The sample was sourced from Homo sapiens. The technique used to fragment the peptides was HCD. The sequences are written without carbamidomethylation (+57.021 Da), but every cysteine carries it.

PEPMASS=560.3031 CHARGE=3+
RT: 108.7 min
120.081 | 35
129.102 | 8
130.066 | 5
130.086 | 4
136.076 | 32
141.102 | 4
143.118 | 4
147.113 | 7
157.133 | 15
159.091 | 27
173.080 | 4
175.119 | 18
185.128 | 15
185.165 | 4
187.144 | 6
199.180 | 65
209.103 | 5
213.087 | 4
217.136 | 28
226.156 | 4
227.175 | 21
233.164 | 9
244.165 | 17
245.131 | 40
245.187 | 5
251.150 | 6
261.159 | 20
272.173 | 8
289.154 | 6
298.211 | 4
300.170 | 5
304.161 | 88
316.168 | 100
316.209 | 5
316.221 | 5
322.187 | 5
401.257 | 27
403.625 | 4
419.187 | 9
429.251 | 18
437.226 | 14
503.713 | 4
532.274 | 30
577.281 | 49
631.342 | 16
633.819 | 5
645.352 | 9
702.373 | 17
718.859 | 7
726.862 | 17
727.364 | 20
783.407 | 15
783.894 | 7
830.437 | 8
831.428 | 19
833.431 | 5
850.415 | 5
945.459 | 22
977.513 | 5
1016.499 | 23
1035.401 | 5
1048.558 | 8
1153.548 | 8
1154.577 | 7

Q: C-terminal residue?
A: Arginine, symbol R.

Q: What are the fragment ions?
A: 159.091 imm(W), 175.119 y1, 199.180 a2, 209.103 int(HA), 227.175 b2, 251.150 int(LH), 272.173 int(LW-CO), 300.170 int(LW), 304.161 y2, 316.168 y5 2+, 322.187 int(LHA), 419.187 y3, 437.226 int(WLH), 532.274 y4, 577.281 y10 2+, 631.342 y5, 633.819 y11 2+, 702.373 y6, 726.862 y12 2+, 727.364 y12 2+ M+1, 783.407 y13 2+, 830.437 y7, 945.459 y8, 977.513 b8, 1016.499 y9, 1048.558 b9, 1153.548 y10

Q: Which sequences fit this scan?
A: ILWLHADQAVLDER
Match confidence: confident

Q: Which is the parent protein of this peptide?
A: tRNA dimethylallyltransferase (TRIT1, Q9H3H1), residues 226 to 239.